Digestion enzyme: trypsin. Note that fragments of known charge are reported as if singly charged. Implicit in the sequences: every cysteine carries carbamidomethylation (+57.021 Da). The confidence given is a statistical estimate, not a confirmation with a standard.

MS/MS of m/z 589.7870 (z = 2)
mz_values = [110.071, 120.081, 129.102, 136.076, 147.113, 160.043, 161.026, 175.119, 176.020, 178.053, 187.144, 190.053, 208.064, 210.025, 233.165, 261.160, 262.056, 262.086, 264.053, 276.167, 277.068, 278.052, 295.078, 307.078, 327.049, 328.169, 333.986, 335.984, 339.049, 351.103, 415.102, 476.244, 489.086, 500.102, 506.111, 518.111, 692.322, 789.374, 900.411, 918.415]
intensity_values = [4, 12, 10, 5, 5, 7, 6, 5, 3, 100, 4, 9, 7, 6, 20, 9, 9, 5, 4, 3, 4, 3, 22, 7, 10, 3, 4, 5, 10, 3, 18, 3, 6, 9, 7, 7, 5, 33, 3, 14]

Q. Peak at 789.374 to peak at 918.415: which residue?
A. A gap of 129.041 fits glutamate (E), residue mass 129.043.

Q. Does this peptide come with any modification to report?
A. Negative.

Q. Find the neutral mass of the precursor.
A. 1177.559 Da, obtained as 2 × (m/z − 1.00728).

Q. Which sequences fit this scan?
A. FIEPSEAETR, probability 99%

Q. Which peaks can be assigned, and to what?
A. 175.119: y1, 276.167: y2, 476.244: y4, 692.322: y6, 789.374: y7, 918.415: y8, 261.160: b2, 900.411: y8-H2O, 233.165: a2, 120.081: imm F

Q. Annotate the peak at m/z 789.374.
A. The ion at m/z 789.374 is y7, corresponding to the last 7 residues (PSEAETR), charge 1+.